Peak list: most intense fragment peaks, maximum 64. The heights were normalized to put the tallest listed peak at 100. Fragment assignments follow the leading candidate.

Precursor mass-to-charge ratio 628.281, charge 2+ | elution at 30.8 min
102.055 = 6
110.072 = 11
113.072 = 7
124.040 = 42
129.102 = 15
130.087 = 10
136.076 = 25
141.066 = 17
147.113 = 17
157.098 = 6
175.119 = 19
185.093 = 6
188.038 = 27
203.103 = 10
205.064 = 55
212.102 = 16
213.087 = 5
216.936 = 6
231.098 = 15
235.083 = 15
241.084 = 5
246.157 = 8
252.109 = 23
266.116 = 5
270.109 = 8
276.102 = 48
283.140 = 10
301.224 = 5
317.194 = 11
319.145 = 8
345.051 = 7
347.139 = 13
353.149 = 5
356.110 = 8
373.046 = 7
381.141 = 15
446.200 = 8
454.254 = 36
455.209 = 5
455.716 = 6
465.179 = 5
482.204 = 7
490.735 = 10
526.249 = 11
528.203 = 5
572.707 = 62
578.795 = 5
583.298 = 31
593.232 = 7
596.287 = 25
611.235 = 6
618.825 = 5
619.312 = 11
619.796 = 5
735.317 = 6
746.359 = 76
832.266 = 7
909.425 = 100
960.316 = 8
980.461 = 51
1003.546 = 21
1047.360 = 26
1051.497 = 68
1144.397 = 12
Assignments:
| m/z | ion |
|---|---|
| 175.12 | y_1 +R |
| 246.16 | y_2 +A |
| 317.19 | y_3 +A |
| 454.25 | y_4 +H |
| 583.30 | y_5 +E |
| 746.36 | y_6 +Y |
| 909.43 | y_7 +Y |
| 980.46 | y_8 +A |
| 490.74 | y_8++ |
| 1051.50 | y_9 +A |
| 526.25 | y_9++ |
| 205.06 | b_2 +GM[Oxidation] |
| 276.10 | b_3 +A |
| 347.14 | b_4 +A |
| 141.07 | b_2-CH4SO |
| 212.10 | b_3-CH4SO |
| 283.14 | b_4-CH4SO |
| 319.15 | a_4 |
| 102.06 | imm E |
| 110.07 | imm H |
| 136.08 | imm Y |
Peptide: GM[Oxidation]AAYYEHAAR
Confidence in the match: confident, 99%
Monoisotopic mass: 1254.5452 Da
Intensity explained: 55%
Cleavages seen: 9 of 10
Source protein: Hydroxylamine reductase (hcp, D8DUG0)
Position in protein: 157-167
Protein's organism: Segatella baroniae
Precursor neutral mass: 1254.547 Da
Order taken from the database: G1-M2

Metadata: Taxonomy: Segatella baroniae B14. Prevotella bryantii B14 was grown anaerobically with or without monensin (ethanol vehicle control) and sampled over 72 h for label-free proteomics. The design compares monensin-treated and control cultures across time points, with triplicate cultures. Sample details: strain: B14; material: cells; medium: M2-B. enzyme=trypsin. Instrument: Q Exactive HF, HCD.